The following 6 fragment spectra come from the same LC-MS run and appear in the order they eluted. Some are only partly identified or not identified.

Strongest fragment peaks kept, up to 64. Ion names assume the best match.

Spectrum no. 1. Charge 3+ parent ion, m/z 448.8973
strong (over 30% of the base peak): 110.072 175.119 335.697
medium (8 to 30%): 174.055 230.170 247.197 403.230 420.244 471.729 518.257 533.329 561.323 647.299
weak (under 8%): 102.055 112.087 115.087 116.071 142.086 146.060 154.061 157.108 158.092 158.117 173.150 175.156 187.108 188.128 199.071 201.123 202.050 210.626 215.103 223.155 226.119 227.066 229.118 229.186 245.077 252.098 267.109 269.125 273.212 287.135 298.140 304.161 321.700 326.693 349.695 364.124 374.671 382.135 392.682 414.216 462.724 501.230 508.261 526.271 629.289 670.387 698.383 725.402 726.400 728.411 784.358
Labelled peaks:
m/z 175.119: y1 +R
m/z 304.161: y2 +E
m/z 403.230: y3 +V
m/z 518.257: y4 +D
m/z 647.299: y5 +E
m/z 784.358: y6 +H
m/z 392.682: y6++
m/z 561.323: b2 +(tmt)-W(diox)I
m/z 698.383: b3 +H
m/z 349.695: b3++
m/z 414.216: b4++ +E
m/z 471.729: b5++ +D
m/z 157.108: y1-H2O
m/z 158.092: y1-NH3
m/z 287.135: y2-NH3
m/z 501.230: y4-NH3
m/z 629.289: y5-H2O
m/z 462.724: b5-H2O++
m/z 420.244: a1
m/z 533.329: a2
m/z 670.387: a3
m/z 187.108: DV-CO internal
m/z 201.123: VE-CO internal
m/z 215.103: DV internal
m/z 227.066: ED-H2O internal
m/z 229.118: VE internal
m/z 245.077: ED internal
m/z 267.109: HE internal
m/z 364.124: HED-H2O internal
m/z 382.135: HED internal
m/z 102.055: imm. E
m/z 110.072: imm. H
m/z 112.087: imm. R-NH3
m/z 230.170: whole tag
Candidates, best first:
1) (tmt)-W(diox)IHEDVER - very likely, 90%

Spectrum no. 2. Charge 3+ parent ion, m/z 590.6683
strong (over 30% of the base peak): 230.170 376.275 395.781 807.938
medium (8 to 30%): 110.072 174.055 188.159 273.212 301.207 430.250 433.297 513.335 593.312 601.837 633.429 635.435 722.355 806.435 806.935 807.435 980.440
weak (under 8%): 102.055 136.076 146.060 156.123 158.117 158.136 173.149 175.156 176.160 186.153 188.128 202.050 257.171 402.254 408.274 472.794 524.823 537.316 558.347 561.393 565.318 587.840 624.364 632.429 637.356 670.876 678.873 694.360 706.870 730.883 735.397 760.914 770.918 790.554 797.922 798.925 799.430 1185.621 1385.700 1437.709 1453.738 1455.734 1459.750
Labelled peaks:
m/z 376.275: y1 +K(tmt)
m/z 433.297: y2 +G
m/z 790.554: y3 +K(tmt)
m/z 395.781: y3++
m/z 524.823: y5++ +E(me)D
m/z 670.876: y7++ +YE
m/z 735.397: y8++ +E
m/z 301.207: b1 +(tmt)-A
m/z 430.250: b2 +E
m/z 593.312: b3 +Y
m/z 722.355: b4 +E
m/z 980.440: b6 +E(me)D
m/z 273.212: a1
m/z 402.254: a2
m/z 565.318: a3
m/z 694.360: a4
m/z 102.055: imm. E
m/z 136.076: imm. Y
m/z 230.170: whole tag
Candidates, best first:
1) (tmt)-AEYEE(me)DK(tmt)GK(tmt) - likely, 70%
2) (tmt)-AEYEED(me)K(tmt)GK(tmt) - long shot, 20%
Same sequence; the site is what is uncertain.

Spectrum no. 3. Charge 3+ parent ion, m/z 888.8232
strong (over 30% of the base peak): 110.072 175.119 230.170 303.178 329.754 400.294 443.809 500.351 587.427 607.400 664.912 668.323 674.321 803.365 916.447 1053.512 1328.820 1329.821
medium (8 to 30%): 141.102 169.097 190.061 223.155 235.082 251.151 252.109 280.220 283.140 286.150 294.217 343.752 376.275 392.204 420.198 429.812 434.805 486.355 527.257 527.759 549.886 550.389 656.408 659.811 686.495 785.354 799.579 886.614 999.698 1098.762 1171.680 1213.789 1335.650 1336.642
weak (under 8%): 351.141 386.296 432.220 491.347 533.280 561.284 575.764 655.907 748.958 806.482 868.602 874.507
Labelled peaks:
m/z 175.119: y1 +R
m/z 303.178: y2 +Q
m/z 432.220: y3 +E
m/z 674.321: y5 +NQ
m/z 803.365: y6 +E
m/z 916.447: y7 +I
m/z 1053.512: y8 +H
m/z 527.257: y8++
m/z 1335.650: y11 +PAN
m/z 668.323: y11++
m/z 587.427: b1 +(tmt)-K(tmt)
m/z 294.217: b1++
m/z 686.495: b2 +V
m/z 343.752: b2++
m/z 799.579: b3 +L
m/z 400.294: b3++
m/z 886.614: b4 +S
m/z 443.809: b4++
m/z 999.698: b5 +L
m/z 500.351: b5++
m/z 1098.762: b6 +V
m/z 549.886: b6++
m/z 1213.789: b7 +D
m/z 607.400: b7++
m/z 1328.820: b8 +D
m/z 664.912: b8++
m/z 748.958: b10++ +PA
m/z 874.507: b12++ +NH
m/z 286.150: y2-NH3
m/z 785.354: y6-H2O
m/z 575.764: y9-NH3++
m/z 659.811: y11-NH3++
m/z 868.602: b4-H2O
m/z 434.805: b4-H2O++
m/z 491.347: b5-H2O++
m/z 655.907: b8-H2O++
m/z 141.102: PA-CO internal
m/z 169.097: PA internal
m/z 223.155: HI-CO internal
m/z 251.151: HI internal
m/z 252.109: NH internal
m/z 283.140: PAN internal
m/z 420.198: PANH internal
m/z 533.280: PANHI internal
m/z 110.072: imm. H
m/z 230.170: whole tag
m/z 527.759: y8++ M+1
m/z 550.389: b6++ M+1
m/z 656.408: b8-H2O++ M+1
m/z 1329.821: b8 M+1
Candidates, best first:
1) (tmt)-K(tmt)VLSLVDDPANHIENQEQR as its M+1 isotope - near certain, 99%

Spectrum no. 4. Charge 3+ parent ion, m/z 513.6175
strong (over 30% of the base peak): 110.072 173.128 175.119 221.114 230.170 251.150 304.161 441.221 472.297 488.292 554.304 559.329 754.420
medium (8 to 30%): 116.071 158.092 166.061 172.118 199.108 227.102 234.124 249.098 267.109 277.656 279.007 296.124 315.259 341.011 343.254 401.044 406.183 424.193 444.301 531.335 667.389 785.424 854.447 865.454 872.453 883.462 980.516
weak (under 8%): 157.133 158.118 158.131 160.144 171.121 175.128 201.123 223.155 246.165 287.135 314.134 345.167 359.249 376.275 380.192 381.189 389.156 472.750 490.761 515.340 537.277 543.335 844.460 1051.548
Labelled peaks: no ion series assigned
Candidates, best first: unassigned

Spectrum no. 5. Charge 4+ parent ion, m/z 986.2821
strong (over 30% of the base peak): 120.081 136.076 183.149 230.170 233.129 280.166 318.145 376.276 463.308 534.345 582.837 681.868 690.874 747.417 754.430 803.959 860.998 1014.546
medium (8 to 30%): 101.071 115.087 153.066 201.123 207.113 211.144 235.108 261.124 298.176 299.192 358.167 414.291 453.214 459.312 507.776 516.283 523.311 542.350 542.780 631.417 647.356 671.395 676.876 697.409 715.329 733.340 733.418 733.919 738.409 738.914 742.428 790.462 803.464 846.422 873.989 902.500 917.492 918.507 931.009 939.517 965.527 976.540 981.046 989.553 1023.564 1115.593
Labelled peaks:
m/z 376.276: y1 +K(tmt)
m/z 463.308: y2 +S
m/z 534.345: y3 +A
m/z 697.409: y4 +Y
m/z 754.430: y5 +G
m/z 917.492: y6 +Y
m/z 1014.546: y7 +P
m/z 507.776: y7++
m/z 1115.593: y8 +T
m/z 582.837: b6++
m/z 647.356: b7++ +E
m/z 690.874: b8++ +S
m/z 747.417: b9++ +L
m/z 803.959: b10++ +L
m/z 681.868: b8-H2O++
m/z 738.409: b9-H2O++
m/z 1023.564: b15-NH3++
m/z 183.149: PL-CO internal
m/z 201.123: SL internal
m/z 207.113: SF-CO internal
m/z 211.144: PL internal
m/z 233.129: PY-CO internal
m/z 235.108: SF internal
m/z 261.124: PY internal
m/z 280.166: PLS-H2O internal
m/z 298.176: PLS internal
m/z 318.145: PYG internal
m/z 516.283: PLSFA internal
m/z 120.081: imm. F
m/z 136.076: imm. Y
m/z 230.170: whole tag
m/z 738.914: b9-H2O++ M+1
Candidates, best first:
1) (tmt)-YK(tmt)GELDESLLRGGVSM(ox)PLSFAVTPYGYASK(tmt) as its M+3 isotope - likely, 80%
2) (tmt)-YK(tmt)GELDESLLRGGVSMP(ox)LSFAVTPYGYASK(tmt) as its M+3 isotope - long shot, 10%
Same sequence; the site is what is uncertain.

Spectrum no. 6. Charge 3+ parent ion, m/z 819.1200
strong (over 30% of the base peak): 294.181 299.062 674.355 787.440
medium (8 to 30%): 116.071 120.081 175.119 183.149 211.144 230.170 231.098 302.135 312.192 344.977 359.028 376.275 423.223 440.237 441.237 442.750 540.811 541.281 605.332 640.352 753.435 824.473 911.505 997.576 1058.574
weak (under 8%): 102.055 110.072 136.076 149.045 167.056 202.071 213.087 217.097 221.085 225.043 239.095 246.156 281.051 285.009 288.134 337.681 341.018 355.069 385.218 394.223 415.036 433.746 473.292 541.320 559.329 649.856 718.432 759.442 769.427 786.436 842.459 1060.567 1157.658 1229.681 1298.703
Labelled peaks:
m/z 175.119: y1 +R
m/z 246.156: y2 +A
m/z 440.237: y4 +GH
m/z 541.281: y5 +T
m/z 640.352: y6 +V
m/z 753.435: y7 +L
m/z 824.473: y8 +A
m/z 911.505: y9 +S
m/z 1058.574: y10 +F
m/z 786.436: y15++
m/z 559.329: b2 +(tmt)-TK(succ)
m/z 674.355: b3 +D
m/z 337.681: b3++
m/z 787.440: b4 +L
m/z 394.223: b4++
m/z 442.750: b5++ +P
m/z 997.576: b6 +I
m/z 1298.703: b9 +TEA
m/z 649.856: b9++
m/z 541.320: b2-H2O
m/z 769.427: b4-H2O
m/z 385.218: b4-H2O++
m/z 433.746: b5-H2O++
m/z 540.811: b7-H2O++
m/z 605.332: b8-H2O++
m/z 759.442: a4
m/z 183.149: LP-CO internal
m/z 211.144: LP internal
m/z 213.087: TE-H2O internal
m/z 231.098: TE internal
m/z 294.181: PIT-H2O internal
m/z 302.135: TEA internal
m/z 312.192: PIT internal
m/z 441.237: PITE internal
m/z 102.055: imm. E
m/z 110.072: imm. H
m/z 120.081: imm. F
m/z 230.170: whole tag
Candidates, best first:
1) (tmt)-TK(succ)DLPITEAVFSALVTGHAR - very likely, 90%

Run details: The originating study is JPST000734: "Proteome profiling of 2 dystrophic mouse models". Sample source (organism): Mus musculus. The sample: strain: C57BL/6 background; material: tibialis anterior muscle; health: mixed: healthy and Duchenne muscular dystrophy models; multiplexed genotypes: wild type, mdx, mdx52 (3 mice each); fraction: IEF fraction 64. enzyme=trypsin. Data were collected with HCD fragmentation on Q Exactive.